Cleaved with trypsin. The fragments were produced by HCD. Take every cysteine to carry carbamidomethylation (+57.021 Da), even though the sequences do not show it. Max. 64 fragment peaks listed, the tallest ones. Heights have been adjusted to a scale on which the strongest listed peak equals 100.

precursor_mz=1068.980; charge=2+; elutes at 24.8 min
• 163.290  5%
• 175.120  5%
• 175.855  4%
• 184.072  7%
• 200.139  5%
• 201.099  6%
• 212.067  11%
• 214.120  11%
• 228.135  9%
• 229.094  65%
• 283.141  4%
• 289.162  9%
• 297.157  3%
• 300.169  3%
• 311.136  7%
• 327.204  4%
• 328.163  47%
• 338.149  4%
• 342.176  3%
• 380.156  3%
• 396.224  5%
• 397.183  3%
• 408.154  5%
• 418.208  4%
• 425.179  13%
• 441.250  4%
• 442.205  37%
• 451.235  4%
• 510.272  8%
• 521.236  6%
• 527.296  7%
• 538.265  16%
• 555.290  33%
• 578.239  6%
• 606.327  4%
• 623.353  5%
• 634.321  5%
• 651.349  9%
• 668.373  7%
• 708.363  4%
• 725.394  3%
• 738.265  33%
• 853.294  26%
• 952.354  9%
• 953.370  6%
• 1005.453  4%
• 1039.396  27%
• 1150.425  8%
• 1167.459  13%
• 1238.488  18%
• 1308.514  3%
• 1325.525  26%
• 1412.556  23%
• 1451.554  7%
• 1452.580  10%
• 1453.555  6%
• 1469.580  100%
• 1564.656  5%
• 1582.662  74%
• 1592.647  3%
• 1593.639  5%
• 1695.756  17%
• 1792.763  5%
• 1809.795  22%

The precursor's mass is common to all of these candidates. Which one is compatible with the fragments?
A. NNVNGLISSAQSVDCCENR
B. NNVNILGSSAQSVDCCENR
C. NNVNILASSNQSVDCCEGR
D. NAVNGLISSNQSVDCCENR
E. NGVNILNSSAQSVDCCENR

Chosen: B (NNVNILGSSAQSVDCCENR). Totals of matched b and y ions: 18 for A, 22 for B, 10 for C, 9 for D and 13 for E.

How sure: 0.99
Identified fragments: y(1) +R at 175.120; y(2) +N at 289.162; y(3) +E at 418.208; y(4) +C at 578.239; y(5) +C at 738.265; y(6) +D at 853.294; y(7) +V at 952.354; y(8) +S at 1039.396; y(9) +Q at 1167.459; y(10) +A at 1238.488; y(11) +S at 1325.525; y(12) +S at 1412.556; y(13) +G at 1469.580; y(14) +L at 1582.662; y(15) +I at 1695.756; y(16) +N at 1809.795; b(2) +NN at 229.094; b(3) +V at 328.163; b(4) +N at 442.205; b(5) +I at 555.290; b(6) +L at 668.373; b(7) +G at 725.394; y(9)-NH3 at 1150.425; y(11)-NH3 at 1308.514; y(13)-H2O at 1451.554; y(14)-H2O at 1564.656; y(16)-NH3 at 1792.763; b(2)-NH3 at 212.067; b(3)-NH3 at 311.136; b(4)-NH3 at 425.179; b(5)-NH3 at 538.265; b(6)-NH3 at 651.349; b(7)-NH3 at 708.363; a(2) at 201.099; a(3) at 300.169; a(5) at 527.296; int NI-CO at 200.139; int NV at 214.120; int NI at 228.135; int VNI at 327.204; int NVNI at 441.250